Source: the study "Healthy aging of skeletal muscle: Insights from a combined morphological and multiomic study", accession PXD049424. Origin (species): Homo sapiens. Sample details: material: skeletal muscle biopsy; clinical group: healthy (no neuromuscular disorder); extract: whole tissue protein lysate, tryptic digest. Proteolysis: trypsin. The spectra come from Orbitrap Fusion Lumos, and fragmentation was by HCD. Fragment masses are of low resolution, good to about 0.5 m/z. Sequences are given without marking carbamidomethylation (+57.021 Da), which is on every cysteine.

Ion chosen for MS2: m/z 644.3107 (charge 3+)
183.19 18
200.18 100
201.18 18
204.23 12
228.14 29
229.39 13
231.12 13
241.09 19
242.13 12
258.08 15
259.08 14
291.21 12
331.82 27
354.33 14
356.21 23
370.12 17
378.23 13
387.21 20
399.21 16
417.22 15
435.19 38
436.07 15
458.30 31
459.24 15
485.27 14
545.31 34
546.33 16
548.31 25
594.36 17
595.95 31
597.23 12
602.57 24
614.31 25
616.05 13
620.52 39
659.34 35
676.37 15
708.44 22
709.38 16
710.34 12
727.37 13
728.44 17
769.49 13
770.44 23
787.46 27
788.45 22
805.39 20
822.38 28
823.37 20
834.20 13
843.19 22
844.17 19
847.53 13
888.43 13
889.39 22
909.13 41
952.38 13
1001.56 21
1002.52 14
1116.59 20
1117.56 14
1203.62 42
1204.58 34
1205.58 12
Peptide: unidentified